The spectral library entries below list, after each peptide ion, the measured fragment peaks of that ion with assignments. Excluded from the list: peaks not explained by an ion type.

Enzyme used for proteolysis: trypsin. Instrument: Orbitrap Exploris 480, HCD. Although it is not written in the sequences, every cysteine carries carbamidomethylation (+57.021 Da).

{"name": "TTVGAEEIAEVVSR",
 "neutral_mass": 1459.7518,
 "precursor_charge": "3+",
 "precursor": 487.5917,
 "ions": [[129.0647,12,"internal GA"],[129.1011,28,"internal VG-CO"],[157.0956,14,"internal VG"],[158.0907,12,"y(1)-NH3"],[173.0902,17,"internal AE-CO"],[173.1273,15,"internal TV-CO"],[175.1040,11,"a(2)"],[183.1117,10,"internal TV-H2O"],[185.0905,17,"b(2)-H2O"],[187.1062,8,"internal VS"],[201.0852,31,"internal AE"],[201.1205,15,"internal TV"],[203.1007,18,"b(2)"],[241.0809,9,"internal EE-H2O"],[245.1227,19,"y(2)-NH3"],[258.1063,11,"internal GAE"],[259.0881,13,"internal EE"],[262.1491,31,"y(2)"],[284.1588,12,"b(3)-H2O"],[300.1538,13,"internal AEV"],[344.1896,8,"y(3)-NH3"],[361.2166,61,"y(3)"],[387.1461,14,"internal GAEE"],[460.2838,75,"y(4)"],[541.2530,12,"b(6)-H2O"],[559.2667,10,"b(6)"],[589.3249,81,"y(5)"],[642.3538,9,"y(6)-H2O"],[660.3620,100,"y(6)"],[670.2977,18,"b(7)-H2O"],[688.3075,15,"b(7)"],[773.4469,13,"y(7)"],[902.4777,9,"y(8)"]]}
Match confidence: 0.99

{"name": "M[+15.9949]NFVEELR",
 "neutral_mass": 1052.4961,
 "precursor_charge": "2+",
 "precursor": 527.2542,
 "ions": [[120.0800,100,"Imm-F"],[175.1180,31,"y(1)"],[262.0845,14,"b(2)"],[288.2018,18,"y(2)"],[546.2852,26,"y(4)"],[645.3541,27,"y(5)"],[792.4154,23,"y(6)"],[906.4685,9,"y(7)"]]}
Match confidence: 0.99

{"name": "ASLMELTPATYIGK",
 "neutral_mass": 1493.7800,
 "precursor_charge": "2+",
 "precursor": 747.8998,
 "ions": [[129.1015,86,"y(1)-H2O"],[130.0854,18,"y(1)-NH3"],[136.0749,79,"Imm-Y"],[147.1120,36,"y(1)"],[159.0757,19,"b(2)"],[186.1225,27,"y(2)-H2O"],[204.1333,33,"y(2)"],[254.1488,100,"b(3)-H2O"],[270.1439,22,"internal TPA"],[272.1596,49,"b(3)"],[317.2181,25,"y(3)"],[374.1716,20,"internal LME"],[433.2049,20,"internal PATY"],[546.2888,23,"internal PATYI"],[581.3220,19,"y(5)"],[963.5457,42,"y(9)"],[1092.5864,40,"y(10)"],[1223.6354,24,"y(11)"]]}
Match confidence: 0.99

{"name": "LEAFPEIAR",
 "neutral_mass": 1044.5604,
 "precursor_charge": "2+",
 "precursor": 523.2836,
 "ions": [[120.0801,51,"Imm-F"],[158.0912,9,"y(1)-NH3"],[173.0908,7,"internal EA-CO"],[175.1180,45,"y(1)"],[199.1060,7,"internal PE-CO"],[201.0863,6,"internal EA"],[215.1378,70,"a(2)"],[227.1006,13,"internal PE"],[243.1325,85,"b(2)"],[293.1699,17,"y(5)^2+"],[314.1691,34,"b(3)"],[340.1852,7,"internal PEI"],[359.2371,12,"y(3)"],[488.2818,6,"y(4)"],[568.3044,9,"y(5)-NH3"],[585.3315,100,"y(5)"],[732.3991,25,"y(6)"],[803.4352,85,"y(7)"],[932.4788,23,"y(8)"]]}
Match confidence: 0.90